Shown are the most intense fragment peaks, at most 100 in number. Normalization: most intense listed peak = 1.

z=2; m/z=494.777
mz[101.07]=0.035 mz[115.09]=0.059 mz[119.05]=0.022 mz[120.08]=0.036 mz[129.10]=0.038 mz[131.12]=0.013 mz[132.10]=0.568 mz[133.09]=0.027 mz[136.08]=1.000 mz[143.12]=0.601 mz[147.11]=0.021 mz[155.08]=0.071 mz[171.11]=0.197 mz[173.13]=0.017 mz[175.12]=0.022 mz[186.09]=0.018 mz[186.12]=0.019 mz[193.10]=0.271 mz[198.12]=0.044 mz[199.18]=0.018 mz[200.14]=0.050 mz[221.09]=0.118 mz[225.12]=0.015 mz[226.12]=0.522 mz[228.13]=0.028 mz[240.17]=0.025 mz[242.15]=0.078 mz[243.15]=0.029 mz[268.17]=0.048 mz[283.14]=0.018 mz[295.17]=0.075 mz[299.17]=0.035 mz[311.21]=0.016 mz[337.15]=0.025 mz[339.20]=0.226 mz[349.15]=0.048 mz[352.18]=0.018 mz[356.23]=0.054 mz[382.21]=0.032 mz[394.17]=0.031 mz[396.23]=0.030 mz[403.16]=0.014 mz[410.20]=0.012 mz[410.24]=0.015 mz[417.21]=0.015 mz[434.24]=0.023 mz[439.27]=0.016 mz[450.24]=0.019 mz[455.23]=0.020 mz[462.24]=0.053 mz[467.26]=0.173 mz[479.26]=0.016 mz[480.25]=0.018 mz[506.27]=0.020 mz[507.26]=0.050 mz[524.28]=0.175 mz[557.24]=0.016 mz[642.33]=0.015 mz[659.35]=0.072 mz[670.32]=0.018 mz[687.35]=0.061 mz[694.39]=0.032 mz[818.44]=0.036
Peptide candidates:
* AVPQLQGYL | 0.99
Modifications: none
Protein's organism: Mus musculus
Observed mass: 987.539 Da
Fragment annotation:
ion	m/z
Q immonium	101.07
y1	132.10
Y immonium	136.08
a2	143.12
b2	171.11
QG internal	186.09
GY-28 internal	193.10
PQ-28 internal	198.12
GY internal	221.09
PQ internal	226.12
a3	240.17
QL internal	242.15
b3	268.17
y2	295.17
LQG internal	299.17
PQL internal	339.20
QGY internal	349.15
b4	396.23
y4-18	462.24
PQLQ internal	467.26
y4	480.25
PQLQG internal	524.28
PQLQGY internal	687.35
b7	694.39
y7	818.44

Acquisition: Sampled organism(s): Mus musculus. Proteins were proteolysed with trypsin. MS used: Q Exactive HF. The peak lists were processed by MaxQuant, which moves fragments of known charge to their 1+ m/z.